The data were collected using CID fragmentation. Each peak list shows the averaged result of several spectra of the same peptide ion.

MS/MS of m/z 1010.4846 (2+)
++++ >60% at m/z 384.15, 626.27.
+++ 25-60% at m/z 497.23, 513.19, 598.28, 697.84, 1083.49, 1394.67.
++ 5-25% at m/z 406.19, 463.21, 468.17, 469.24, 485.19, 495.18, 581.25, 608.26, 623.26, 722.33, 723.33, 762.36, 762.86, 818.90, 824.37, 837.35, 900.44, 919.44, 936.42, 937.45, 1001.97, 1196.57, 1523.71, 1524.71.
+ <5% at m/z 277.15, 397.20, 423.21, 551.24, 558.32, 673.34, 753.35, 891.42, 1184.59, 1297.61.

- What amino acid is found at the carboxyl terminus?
  Lysine [K].

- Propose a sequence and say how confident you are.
  1. GYYIEPTIFVDVTEDMK (99%)

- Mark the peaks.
  * 277.15 = int YI
* 384.15 = b3
* 406.19 = int YIE
* 469.24 = a4
* 497.23 = b4
* 558.32 = int PTIFV
* 598.28 = a5
* 608.26 = b5-H2O
* 623.26 = y5
* 626.27 = b5
* 673.34 = int PTIFVD
* 697.84 = y12²⁺
* 722.33 = y6
* 723.33 = b6
* 753.35 = y13-H2O²⁺
* 762.36 = y13²⁺
* 762.86 = y13²⁺+i
* 818.90 = y14²⁺
* 824.37 = b7
* 837.35 = y7
* 891.42 = y15-H2O²⁺
* 900.44 = y15²⁺
* 919.44 = b8-H2O
* 936.42 = y8
* 937.45 = b8
* 1083.49 = y9
* 1196.57 = y10
* 1297.61 = y11
* 1394.67 = y12
* 1523.71 = y13
* 1524.71 = y13+i

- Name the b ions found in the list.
  b3, b4, b5, b6, b7 and b8.

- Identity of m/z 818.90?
  That peak, m/z 818.90, is y14²⁺: the last 14 residues (IEPTIFVDVTEDMK), charge 2+.